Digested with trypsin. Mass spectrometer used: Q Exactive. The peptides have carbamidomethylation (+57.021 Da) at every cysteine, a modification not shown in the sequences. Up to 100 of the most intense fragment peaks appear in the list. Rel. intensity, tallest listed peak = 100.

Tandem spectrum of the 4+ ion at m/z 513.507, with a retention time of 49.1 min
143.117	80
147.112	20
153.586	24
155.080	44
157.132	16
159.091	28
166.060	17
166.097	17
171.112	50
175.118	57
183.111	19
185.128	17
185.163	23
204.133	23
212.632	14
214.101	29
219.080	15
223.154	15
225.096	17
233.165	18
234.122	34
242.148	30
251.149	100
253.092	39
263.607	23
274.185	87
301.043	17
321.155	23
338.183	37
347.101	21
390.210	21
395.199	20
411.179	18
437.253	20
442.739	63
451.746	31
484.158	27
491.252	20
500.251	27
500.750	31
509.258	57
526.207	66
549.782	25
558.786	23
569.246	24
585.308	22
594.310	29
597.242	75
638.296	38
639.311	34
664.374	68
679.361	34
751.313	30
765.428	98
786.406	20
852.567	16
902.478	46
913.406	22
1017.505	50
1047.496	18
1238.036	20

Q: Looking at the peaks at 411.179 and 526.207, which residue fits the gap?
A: With a residue mass of 115.027, aspartate (D) matches the gap of 115.028.

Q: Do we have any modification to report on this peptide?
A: None to report.

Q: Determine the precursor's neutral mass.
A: With 1.00728 as the proton mass, (m/z − 1.00728) × 4 = 2049.999 Da.

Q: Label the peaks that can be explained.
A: 251.149 -> b2; 765.428 -> y6; 143.117 -> GL-CO internal; 597.242 -> b5; 664.374 -> y5; 526.207 -> b4; 442.739 -> y7-H2O^2; 509.258 -> y8^2; 175.118 -> y1; 171.112 -> GL internal; 1017.505 -> y8; 902.478 -> y7; 155.080 -> PG internal; 253.092 -> DH internal; 338.183 -> y2; 679.361 -> y12^2; 451.746 -> y7^2; 500.750 -> y8-NH3^2; 242.148 -> GLA internal; 751.313 -> b7; 594.310 -> y10^2; 500.251 -> y8-H2O^2; 484.158 -> HCDA internal; 549.782 -> y9-H2O^2; 569.246 -> a5; 321.155 -> y2-NH3; 263.607 -> b4^2; 558.786 -> y9^2; 585.308 -> y10-H2O^2; 347.101 -> CDA internal; 437.253 -> y3; 411.179 -> b3; 225.096 -> DH-CO internal; 185.128 -> LA internal; 157.132 -> LA-CO internal; 223.154 -> a2

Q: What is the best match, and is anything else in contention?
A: LHCDAPGLAVDHTNLVYR
Probability: 0.99

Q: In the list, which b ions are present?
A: b2, b3, b4, b5 and b7.

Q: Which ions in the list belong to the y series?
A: y1, y2, y3, y5, y6, y7, y8, y9, y10 and y12.

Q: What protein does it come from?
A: 4-diphosphocytidyl-2-C-methyl-D-erythritol kinase (ispE, A0A0K2G7X7), residues 62 to 79.